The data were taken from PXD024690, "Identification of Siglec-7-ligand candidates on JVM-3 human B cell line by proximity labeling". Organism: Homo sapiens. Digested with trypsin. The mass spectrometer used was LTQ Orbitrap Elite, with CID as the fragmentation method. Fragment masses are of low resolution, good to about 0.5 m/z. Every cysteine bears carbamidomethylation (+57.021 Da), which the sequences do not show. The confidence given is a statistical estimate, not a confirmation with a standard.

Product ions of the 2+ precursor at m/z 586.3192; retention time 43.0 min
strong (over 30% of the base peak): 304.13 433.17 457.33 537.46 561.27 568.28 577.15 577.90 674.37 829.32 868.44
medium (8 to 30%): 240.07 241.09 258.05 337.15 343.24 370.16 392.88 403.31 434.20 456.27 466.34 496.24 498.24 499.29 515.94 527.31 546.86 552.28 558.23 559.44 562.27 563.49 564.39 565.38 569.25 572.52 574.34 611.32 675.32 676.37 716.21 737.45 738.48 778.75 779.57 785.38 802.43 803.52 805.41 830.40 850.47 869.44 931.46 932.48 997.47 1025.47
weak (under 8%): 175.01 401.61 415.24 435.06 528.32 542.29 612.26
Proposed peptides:
1. [Formyl]-LVEQLKEER: 90%
PTMs: formylation on the N-terminus; Chemical formula: C50H86N14O18; Theoretical neutral mass: 1170.6245 Da; Precursor error: -0.5 ppm; Matched intensity: 50%; Bonds covered: 8 of 8; Taxon: Homo sapiens; Residues the ladder does not order: none
Annotated peaks: y1 at 175.01 | b2 at 241.09 | y2 at 304.13 | b3 at 370.16 | y6++ at 401.61 | y3-H2O at 415.24 | y3 at 433.17 | y3 13C at 434.20 | y7++ at 466.34 | b4 at 498.24 | b4 13C at 499.29 | y8++ at 515.94 | y4 at 561.27 | y4 13C at 562.27 | parent-H2O++ at 577.15 | b5 at 611.32 | b5 13C at 612.26 | y5 at 674.37 | y6-NH3 at 785.38 | y6 at 802.43 | y6 13C at 803.52 | b7-H2O at 850.47 | b7 at 868.44 | b7 13C at 869.44 | y7 at 931.46 | y7 13C at 932.48 | b8 at 997.47